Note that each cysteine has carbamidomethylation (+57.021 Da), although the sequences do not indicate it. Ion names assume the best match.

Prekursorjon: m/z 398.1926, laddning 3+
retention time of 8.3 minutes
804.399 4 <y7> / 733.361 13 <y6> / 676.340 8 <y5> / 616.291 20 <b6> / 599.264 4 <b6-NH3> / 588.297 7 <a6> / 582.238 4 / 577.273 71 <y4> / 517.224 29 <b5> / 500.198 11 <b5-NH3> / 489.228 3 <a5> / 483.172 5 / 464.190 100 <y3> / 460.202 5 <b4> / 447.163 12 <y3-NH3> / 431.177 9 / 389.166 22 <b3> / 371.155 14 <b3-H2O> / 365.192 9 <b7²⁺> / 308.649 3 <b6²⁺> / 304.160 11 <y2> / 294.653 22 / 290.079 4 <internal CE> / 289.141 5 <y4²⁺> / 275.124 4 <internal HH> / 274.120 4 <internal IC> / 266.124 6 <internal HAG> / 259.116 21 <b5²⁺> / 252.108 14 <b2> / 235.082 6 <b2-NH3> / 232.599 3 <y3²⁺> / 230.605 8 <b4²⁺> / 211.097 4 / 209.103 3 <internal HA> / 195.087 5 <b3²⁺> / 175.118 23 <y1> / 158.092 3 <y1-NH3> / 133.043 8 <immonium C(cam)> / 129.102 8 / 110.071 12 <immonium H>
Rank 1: NHHAGVICER
Posterior probability: 0.99
Modifications: only the fixed ones
Calculated mass: 1191.5567 Da
Intensity explained: 90%
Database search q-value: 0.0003
Precursor neutral mass: 1191.556 Da
Order not shown by the fragments: N1-H2

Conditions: The sample was obtained from Actinia fragacea. SDT lysis with sonication (tissues homogenised), FASP with trypsin digestion, C18 desalting; nano-LC-MS/MS on PepMap C18 column, Q Exactive HF, positive mode, data-dependent top-15 acquisition. Enzyme: trypsin. MS instrument: Q Exactive HF | fragmentation: HCD.